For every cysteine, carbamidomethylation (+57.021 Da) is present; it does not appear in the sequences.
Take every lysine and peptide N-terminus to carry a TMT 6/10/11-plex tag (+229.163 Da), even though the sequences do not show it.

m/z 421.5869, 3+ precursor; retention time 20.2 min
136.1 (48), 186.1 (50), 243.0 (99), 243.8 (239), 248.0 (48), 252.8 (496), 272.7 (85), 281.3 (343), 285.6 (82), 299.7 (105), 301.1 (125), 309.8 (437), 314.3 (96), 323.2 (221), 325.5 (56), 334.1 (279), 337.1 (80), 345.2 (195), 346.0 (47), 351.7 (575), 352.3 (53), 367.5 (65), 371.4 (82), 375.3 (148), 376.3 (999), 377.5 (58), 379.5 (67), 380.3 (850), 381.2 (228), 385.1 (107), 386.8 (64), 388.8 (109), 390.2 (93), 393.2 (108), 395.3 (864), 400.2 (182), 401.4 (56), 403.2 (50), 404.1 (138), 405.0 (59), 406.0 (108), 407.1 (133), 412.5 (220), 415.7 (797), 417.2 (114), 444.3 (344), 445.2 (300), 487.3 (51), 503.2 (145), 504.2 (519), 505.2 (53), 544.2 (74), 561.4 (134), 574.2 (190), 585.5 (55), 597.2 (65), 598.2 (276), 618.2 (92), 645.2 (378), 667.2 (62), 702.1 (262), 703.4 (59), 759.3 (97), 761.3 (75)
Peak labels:
252.8  y2(2+)
281.3  y3(2+)
309.8  y4(2+)
314.3  b5-18(2+)
323.2  b5(2+)
345.2  y5(2+)
351.7  b6(2+)
376.3  y1
377.5  y1 M+1
380.3  b7(2+)
404.1  b2
415.7  parent-18(3+)
444.3  b8(2+)
487.3  y2-17
503.2  b3
504.2  y2
505.2  y2 M+1
544.2  y3-17
561.4  y3
574.2  b4
618.2  y4
645.2  b5
702.1  b6
759.3  b7
Rank 1: SSVAAGGQK 99%
Modifications: only the fixed ones
Monoisotopic mass: 1261.7396 Da
Mass error: -0.6 ppm
Explained intensity: 59%
Bonds covered: 7 of 8
Source protein: Cytosolic carboxypeptidase 1 (Agtpbp1, Q641K1)
Location: 806-814
Organism: Mus musculus
Residues whose order the peaks leave open: S1-S2

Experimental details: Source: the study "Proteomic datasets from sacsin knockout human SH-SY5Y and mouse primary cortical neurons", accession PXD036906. This one is from Mus musculus. Digestion: trypsin. The fragments were produced by CID. Fragment masses are of low resolution, good to about 0.5 m/z.